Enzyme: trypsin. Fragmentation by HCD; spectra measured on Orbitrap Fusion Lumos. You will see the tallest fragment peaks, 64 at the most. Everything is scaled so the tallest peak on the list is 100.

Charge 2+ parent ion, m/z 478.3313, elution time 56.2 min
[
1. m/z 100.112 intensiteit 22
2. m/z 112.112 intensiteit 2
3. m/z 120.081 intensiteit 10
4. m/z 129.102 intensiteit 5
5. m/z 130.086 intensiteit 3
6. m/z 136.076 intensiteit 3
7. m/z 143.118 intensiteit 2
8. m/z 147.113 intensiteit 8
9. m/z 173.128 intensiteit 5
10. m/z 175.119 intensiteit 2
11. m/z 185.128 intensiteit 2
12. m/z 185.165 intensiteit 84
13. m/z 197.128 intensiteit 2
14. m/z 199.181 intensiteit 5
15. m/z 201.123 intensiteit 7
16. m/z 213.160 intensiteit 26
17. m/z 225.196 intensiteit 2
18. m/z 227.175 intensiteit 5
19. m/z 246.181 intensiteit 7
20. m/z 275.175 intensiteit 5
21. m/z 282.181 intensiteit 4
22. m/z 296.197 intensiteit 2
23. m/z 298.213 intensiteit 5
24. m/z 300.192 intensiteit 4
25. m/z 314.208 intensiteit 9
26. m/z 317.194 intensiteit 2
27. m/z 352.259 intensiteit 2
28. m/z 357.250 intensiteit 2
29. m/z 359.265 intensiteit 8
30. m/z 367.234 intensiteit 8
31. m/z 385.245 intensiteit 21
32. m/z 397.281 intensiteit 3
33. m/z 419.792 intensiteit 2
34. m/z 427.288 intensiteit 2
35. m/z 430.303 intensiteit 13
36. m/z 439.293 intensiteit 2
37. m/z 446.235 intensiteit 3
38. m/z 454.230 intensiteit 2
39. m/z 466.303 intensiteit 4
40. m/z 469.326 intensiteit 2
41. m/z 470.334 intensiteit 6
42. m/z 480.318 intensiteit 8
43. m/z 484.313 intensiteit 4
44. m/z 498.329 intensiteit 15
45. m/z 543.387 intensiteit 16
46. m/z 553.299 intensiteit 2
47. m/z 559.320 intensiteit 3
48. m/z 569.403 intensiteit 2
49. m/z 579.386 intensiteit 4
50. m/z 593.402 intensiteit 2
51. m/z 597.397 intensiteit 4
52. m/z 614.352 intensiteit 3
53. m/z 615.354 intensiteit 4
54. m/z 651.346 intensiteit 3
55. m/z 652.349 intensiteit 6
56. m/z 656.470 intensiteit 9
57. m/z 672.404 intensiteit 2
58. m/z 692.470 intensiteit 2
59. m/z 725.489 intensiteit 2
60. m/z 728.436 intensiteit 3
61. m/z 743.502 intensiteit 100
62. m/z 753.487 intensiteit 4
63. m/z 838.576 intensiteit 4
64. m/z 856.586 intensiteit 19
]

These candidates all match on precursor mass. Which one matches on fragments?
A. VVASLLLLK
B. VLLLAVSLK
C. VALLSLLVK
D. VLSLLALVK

D.

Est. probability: 0.99
Fragment ions: y1+ (147.113); y2+ (246.181); y3+ (359.265); y4+ (430.303); y5+ (543.387); y6+ (656.470); y7+ (743.502); y8+ (856.586); b2+ (213.160); b3+ (300.192); b6+ (597.397); y1-H2O+ (129.102); y1-NH3+ (130.086); y7-H2O+ (725.489); y8-H2O+ (838.576); y8-H2O++ (419.792); b3-H2O+ (282.181); b6-H2O+ (579.386); b7-H2O+ (692.470); a2+ (185.165); a6+ (569.403); p-H2O++ (469.326); LS-CO internal (173.128); LA internal (185.128); LL-CO internal (199.181); LS internal (201.123); LL internal (227.175); LSL-H2O internal (296.197); LLA internal (298.213); LSL internal (314.208); SLLA internal (385.245); LALV internal (397.281); LSLL internal (427.288)